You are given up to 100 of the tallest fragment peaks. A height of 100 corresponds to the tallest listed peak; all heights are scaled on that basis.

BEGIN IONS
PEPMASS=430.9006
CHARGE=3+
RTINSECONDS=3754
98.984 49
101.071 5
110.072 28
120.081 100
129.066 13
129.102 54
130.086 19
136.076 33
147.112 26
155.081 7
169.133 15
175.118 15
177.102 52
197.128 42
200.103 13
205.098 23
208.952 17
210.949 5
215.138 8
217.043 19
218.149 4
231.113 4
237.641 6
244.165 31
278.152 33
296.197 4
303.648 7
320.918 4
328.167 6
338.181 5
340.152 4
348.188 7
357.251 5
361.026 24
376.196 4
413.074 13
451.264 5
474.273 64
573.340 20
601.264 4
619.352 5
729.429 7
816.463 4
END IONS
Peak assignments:
y1 +K 147.112
y2 +M 278.152
y4 +PV 474.273
y4^2+ 237.641
y5 +V 573.340
y7 +GV 729.429
y8 +S 816.463
b2 +GF 205.098
y1-H2O 129.102
y1-NH3 130.086
b8-H2O 601.264
a2 177.102
AG-CO internal 101.071
AG internal 129.066
VP-CO internal 169.133
VP internal 197.128
AGA internal 200.103
VVP internal 296.197
PVM internal 328.167
imm(F) 120.081
Peptide: GFAGAASGVVPVMK (confidence 99%)
Molecular formula: C58H95N15O16S
Calculated monoisotopic mass: 1289.6802 Da
Share of listed intensity explained: 63%
Cleavages seen: 7 of 13
From protein: Ribonucleoside-diphosphate reductase (nrdE, A0AAX1K5T3)
Location: 217-230
Order not shown by the fragments: G1-F2, A3-A6, G8-V9, P11-V12

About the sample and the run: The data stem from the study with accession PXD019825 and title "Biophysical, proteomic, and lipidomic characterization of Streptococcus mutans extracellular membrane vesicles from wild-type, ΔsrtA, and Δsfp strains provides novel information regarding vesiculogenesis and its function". The sample under study is from Streptococcus mutans serotype C. Proteolysis: trypsin. Spectra were acquired on Q Exactive HF.